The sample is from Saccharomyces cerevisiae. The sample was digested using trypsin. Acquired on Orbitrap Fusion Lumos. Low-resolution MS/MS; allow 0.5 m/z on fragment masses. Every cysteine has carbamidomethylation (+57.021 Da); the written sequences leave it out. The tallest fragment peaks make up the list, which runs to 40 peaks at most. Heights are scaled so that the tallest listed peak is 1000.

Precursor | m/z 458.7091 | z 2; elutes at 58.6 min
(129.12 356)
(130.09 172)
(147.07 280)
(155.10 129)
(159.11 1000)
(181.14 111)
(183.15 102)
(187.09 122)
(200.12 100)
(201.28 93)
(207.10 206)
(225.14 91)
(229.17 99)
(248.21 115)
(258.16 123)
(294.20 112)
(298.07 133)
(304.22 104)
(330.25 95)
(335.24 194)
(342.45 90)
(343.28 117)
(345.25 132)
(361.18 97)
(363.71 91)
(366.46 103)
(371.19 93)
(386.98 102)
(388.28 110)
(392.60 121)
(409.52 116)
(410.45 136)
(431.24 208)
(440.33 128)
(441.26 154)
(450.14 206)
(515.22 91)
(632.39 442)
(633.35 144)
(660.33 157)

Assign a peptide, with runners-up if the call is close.
1. SVS(+79.97)IDSTK (prob. 95%)

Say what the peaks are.
y1-H2O 129.12; y1 147.07; a2 159.11; b2 187.09; y2 248.21; y3 335.24; y6-H3PO4 632.39; y6-H3PO4 isotope 633.35

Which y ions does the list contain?
y1, y2 and y3.

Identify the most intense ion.
Identity of m/z 159.11: a2 - the first 2 residues (SV), charge 1+, minus CO.

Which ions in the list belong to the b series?
b2.